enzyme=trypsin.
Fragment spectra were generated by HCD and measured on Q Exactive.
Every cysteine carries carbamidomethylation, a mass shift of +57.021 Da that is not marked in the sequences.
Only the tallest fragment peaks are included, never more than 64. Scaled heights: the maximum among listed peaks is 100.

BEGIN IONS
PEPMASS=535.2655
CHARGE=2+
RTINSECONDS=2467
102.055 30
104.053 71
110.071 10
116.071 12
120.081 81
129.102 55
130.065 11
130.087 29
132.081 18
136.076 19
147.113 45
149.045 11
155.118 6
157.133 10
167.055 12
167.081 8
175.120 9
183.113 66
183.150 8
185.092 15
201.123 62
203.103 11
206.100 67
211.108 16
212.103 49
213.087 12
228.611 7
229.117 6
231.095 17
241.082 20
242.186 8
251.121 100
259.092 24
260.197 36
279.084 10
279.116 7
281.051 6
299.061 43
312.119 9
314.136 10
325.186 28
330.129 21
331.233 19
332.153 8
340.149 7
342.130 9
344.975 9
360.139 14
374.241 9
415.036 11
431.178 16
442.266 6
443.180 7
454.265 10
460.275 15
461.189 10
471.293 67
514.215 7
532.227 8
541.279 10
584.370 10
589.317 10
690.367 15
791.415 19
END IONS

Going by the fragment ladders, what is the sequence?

The precursor appears at m/z 535.2655 with charge 2+; its neutral mass is 1068.516 Da.

The y series is read from the C-terminus and starts from water plus a proton (19.018):
y1 147.113: +128.095 = K
y2 260.197: +113.084 = L/I
y3 331.233: +71.036 = A
y4 460.275: +129.042 = E
y5 589.317: +129.042 = E
y6 690.367: +101.050 = T
y7 791.415: +101.048 = T
Whole peptide (MH+) minus the last y ion: 278.11 = a gap (could be D + Y, or F + M, in either order)

Putting the steps together: [278.11 Da]TTEEALK. This is not a full sequence. Read L as L or I.

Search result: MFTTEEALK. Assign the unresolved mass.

278.11 = MF (calculated 278.109)
Total: 1068.516 Da calculated, 1068.516 Da from the precursor.

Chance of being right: 99%
Peak labels:
immonium E	102.055
immonium M	104.053
immonium F	120.081
y1-H2O	129.102
y1-NH3	130.087
y1	147.113
y2-H2O	242.186
a2	251.121
y2	260.197
b2	279.116
int EEA-H2O	312.119
int EEA	330.129
y3	331.233
int TEE-H2O	342.130
int TEE	360.139
int TEEA	431.178
y4-H2O	442.266
y4	460.275
int TTEE	461.189
y5	589.317
y6	690.367
y7	791.415